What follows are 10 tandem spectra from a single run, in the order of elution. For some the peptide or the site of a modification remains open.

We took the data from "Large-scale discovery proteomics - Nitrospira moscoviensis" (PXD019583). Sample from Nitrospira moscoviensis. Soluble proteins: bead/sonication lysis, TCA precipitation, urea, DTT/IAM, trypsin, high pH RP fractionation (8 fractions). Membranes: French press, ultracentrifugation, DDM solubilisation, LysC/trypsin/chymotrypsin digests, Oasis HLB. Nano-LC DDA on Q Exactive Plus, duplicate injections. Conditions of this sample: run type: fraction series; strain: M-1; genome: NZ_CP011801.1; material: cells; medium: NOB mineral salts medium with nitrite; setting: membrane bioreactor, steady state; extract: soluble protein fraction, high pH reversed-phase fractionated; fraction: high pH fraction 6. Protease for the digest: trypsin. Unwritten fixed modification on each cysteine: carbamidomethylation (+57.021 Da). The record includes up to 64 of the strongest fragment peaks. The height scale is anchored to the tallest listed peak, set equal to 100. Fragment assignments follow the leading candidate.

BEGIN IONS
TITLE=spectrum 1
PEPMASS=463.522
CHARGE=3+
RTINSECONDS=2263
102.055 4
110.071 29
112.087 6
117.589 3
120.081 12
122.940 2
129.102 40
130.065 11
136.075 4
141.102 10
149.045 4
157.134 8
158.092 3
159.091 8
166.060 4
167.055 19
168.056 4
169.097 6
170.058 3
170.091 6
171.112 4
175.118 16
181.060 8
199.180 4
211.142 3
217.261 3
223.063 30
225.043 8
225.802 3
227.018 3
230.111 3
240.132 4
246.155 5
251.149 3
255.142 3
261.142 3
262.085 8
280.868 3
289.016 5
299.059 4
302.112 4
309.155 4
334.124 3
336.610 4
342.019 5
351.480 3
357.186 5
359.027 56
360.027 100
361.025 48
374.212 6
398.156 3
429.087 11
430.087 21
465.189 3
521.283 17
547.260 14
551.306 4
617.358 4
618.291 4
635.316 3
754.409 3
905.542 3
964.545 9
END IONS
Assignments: none made
Peptide call: no peptide assigned
Precursor neutral mass: 1387.544 Da

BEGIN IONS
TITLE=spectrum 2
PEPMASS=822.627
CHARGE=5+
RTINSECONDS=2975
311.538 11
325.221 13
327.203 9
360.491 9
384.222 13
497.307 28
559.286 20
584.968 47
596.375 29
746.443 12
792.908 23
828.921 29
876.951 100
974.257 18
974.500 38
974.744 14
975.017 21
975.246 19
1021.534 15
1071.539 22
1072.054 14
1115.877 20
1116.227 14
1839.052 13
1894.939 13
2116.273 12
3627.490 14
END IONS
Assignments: none made
Peptide call: unassigned
Precursor neutral mass: 4108.099 Da

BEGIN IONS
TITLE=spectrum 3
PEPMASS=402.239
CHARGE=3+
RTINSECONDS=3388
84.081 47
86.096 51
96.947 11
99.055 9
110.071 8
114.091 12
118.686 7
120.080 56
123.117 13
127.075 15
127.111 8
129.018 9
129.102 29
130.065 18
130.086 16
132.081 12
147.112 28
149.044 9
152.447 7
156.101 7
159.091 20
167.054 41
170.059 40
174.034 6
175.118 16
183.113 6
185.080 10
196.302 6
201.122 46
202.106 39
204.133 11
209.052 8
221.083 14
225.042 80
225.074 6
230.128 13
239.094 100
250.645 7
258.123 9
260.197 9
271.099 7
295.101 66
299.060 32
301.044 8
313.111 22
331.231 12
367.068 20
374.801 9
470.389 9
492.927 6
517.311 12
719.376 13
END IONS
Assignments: 84.08 -> immonium K-NH3; 86.10 -> immonium L/I; 120.08 -> immonium F; 129.10 -> y1-H2O; 130.09 -> y1-NH3; 147.11 -> y1; 159.09 -> immonium W; 250.65 -> y4-NH3++; 260.20 -> y2; 331.23 -> y3; 517.31 -> y4
Peptide call: LKEAVFWAIK
Estimated confidence: 70%
Precursor neutral mass: 1203.695 Da

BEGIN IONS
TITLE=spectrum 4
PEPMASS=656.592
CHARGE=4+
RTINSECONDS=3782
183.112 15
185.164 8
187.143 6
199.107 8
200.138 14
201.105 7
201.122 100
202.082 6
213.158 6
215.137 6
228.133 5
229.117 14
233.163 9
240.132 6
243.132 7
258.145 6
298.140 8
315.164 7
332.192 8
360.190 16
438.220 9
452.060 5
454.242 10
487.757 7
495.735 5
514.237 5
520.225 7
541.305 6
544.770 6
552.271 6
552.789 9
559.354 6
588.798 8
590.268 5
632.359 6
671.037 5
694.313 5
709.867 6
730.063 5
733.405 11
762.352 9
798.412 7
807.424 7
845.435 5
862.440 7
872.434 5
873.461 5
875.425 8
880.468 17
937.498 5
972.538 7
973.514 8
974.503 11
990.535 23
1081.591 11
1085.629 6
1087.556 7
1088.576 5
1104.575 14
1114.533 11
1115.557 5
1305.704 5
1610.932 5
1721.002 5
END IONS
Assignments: none made
Peptide call: no peptide assigned
Precursor neutral mass: 2622.339 Da

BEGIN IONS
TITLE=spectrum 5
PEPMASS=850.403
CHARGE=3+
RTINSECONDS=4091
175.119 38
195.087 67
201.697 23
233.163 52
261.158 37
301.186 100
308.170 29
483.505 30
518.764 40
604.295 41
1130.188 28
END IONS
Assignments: 195.09 -> b2; 233.16 -> int(FL-CO); 261.16 -> int(FL); 301.19 -> y3; 308.17 -> b3; 604.30 -> y6
Peptide call: GHLDKISDNMFLGANNAFSSEPGK
Estimated confidence: 60%
Precursor neutral mass: 2548.187 Da

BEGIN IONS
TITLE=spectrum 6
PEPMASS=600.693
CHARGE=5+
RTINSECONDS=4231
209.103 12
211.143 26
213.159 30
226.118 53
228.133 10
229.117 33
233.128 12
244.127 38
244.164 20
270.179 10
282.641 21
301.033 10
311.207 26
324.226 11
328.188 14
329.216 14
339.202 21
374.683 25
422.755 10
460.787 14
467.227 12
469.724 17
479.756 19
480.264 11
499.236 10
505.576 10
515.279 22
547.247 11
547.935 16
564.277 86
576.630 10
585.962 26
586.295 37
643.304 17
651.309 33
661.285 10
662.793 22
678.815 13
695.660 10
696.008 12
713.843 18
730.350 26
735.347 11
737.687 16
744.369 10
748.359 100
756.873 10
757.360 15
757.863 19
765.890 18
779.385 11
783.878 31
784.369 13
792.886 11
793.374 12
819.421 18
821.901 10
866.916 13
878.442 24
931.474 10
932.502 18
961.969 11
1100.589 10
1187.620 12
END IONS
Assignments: none made
Peptide call: no confident match
Precursor neutral mass: 2998.429 Da

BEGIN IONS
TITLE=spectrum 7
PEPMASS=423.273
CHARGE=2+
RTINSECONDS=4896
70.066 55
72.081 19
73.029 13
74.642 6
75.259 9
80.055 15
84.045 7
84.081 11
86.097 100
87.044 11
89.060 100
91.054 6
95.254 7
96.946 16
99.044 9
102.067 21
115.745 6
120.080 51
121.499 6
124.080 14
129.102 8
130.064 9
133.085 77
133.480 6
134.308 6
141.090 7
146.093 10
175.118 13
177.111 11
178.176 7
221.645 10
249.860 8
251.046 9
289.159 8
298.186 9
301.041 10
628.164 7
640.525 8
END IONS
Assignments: none made
Peptide call: not identified
Precursor neutral mass: 844.531 Da

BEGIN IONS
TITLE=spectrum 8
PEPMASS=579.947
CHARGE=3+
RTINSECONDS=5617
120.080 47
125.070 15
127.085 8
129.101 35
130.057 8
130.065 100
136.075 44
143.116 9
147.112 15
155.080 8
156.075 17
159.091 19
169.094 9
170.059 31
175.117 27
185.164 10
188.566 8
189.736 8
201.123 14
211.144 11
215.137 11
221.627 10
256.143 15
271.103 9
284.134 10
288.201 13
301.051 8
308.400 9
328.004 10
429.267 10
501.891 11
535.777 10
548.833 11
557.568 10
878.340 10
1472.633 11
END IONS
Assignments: none made
Peptide call: no peptide assigned
Precursor neutral mass: 1736.819 Da

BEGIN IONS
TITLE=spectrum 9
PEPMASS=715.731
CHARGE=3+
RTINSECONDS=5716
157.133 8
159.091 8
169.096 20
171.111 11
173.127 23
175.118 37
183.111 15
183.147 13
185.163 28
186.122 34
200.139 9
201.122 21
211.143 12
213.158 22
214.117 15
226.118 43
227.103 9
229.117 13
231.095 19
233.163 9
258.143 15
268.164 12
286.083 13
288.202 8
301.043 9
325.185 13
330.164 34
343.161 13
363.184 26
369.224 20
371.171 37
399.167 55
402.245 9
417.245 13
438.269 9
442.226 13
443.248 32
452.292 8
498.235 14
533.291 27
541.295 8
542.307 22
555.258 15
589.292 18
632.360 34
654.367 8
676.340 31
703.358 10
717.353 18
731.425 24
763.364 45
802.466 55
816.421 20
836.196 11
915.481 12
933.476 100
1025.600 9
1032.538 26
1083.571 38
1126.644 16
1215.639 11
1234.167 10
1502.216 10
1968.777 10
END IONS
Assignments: none made
Peptide call: not identified
Precursor neutral mass: 2144.171 Da

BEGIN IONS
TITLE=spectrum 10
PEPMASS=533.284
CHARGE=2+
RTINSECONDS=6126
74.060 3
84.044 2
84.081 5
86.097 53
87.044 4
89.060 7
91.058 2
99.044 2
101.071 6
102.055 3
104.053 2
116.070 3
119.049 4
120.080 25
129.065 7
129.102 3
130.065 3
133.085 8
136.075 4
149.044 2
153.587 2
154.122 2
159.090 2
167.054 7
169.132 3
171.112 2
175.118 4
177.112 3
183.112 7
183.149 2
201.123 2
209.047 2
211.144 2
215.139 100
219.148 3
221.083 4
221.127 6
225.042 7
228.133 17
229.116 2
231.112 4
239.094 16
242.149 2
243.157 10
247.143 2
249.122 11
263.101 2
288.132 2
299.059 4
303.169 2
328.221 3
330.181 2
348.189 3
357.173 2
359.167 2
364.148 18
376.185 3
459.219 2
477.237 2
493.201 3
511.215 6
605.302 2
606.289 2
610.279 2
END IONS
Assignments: none made
Peptide call: unknown
Precursor neutral mass: 1064.553 Da